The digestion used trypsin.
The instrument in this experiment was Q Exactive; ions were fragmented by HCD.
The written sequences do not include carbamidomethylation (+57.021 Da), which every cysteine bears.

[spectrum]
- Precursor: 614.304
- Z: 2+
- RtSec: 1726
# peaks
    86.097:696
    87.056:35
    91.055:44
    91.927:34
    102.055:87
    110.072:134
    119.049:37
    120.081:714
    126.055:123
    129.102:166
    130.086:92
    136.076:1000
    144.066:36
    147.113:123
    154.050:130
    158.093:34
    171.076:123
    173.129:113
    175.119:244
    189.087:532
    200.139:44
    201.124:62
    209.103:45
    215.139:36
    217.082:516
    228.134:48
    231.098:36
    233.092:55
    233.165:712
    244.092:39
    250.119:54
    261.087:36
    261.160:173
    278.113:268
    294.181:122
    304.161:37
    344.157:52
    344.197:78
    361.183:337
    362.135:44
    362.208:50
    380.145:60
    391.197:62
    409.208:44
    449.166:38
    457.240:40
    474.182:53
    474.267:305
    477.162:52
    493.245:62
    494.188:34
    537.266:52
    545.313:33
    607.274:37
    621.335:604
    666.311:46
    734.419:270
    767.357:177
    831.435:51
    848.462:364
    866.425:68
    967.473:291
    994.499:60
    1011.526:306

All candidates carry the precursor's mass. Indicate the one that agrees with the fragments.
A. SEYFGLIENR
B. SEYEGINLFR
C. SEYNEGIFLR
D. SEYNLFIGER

SEYNLFIGER, choice D. Looking at matched b and y ions, we get 5 for A, 5 for B, 7 for C and 12 for D.

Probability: 99%
Fragment annotation: 136.076 = immonium Y | 120.081 = immonium F | 86.097 = immonium L/I | 621.335 = y5 | 189.087 = a2 | 217.082 = b2 | 848.462 = y7 | 361.183 = y3 | 1011.526 = y8 | 474.267 = y4 | 734.419 = y6 | 278.113 = internal-YN | 175.119 = y1 | 102.055 = immonium E | 391.197 = internal-YNL | 380.145 = b3 | 994.499 = y8-NH3 | 250.119 = internal-YN-CO | 344.157 = y3-NH3 | 477.162 = b4-NH3 | 831.435 = y7-NH3 | 228.134 = internal-NL | 200.139 = internal-NL-CO | 362.135 = b3-H2O | 457.240 = y4-NH3 | 304.161 = y2 | 607.274 = b5 | 87.056 = immonium N | 494.188 = b4 | 158.093 = y1-NH3
Probably co-isolated: FITVTEQDFK (2+, m/z 614.32): 147.113 = y1 | 261.160 = b2 | 294.181 = y2 | 362.208 = b3 | 409.208 = y3 | 537.266 = y4 | 666.311 = y5 | 767.357 = y6 | 866.425 = y7 | 967.473 = y8